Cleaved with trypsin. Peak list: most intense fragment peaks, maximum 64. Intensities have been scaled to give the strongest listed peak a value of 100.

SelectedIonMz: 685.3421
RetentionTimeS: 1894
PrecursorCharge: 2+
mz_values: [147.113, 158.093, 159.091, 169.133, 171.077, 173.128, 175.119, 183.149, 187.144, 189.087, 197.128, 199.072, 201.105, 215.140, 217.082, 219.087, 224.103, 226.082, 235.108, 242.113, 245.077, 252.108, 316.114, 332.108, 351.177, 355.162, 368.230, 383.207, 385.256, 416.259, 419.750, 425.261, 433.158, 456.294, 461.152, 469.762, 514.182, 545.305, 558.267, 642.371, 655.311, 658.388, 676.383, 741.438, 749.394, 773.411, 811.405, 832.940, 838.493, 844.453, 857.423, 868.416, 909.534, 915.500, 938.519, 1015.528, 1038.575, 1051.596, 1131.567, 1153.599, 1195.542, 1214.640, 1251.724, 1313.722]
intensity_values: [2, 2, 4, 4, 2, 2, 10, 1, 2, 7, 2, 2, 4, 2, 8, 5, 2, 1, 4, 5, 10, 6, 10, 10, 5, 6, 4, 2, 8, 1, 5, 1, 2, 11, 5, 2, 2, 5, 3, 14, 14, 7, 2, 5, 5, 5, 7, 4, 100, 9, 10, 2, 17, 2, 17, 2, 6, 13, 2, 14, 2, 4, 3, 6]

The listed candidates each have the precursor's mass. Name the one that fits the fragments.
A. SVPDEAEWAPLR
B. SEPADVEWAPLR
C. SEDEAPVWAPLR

C, peptide SEDEAPVWAPLR. Ion types: b and y; matched: 5 for A, 7 for B and 13 for C.

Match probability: 0.99
Peak assignments: y_1-17 = 158.093, imm W = 159.091, internal PV-28 = 169.133, y_1 = 175.119, a_2 = 189.087, internal PV = 197.128, b_2-18 = 199.072, b_2 = 217.082, internal ED = 245.077, internal DEA = 316.114, b_3 = 332.108, y_3-17 = 368.230, internal PVW = 383.207, y_3 = 385.256, y_7^2+ = 419.750, a_4 = 433.158, y_4 = 456.294, b_4 = 461.152, b_5-18 = 514.182, y_5 = 642.371, y_6 = 741.438, y_7 = 838.493, y_8 = 909.534, y_9 = 1038.575, y_10 = 1153.599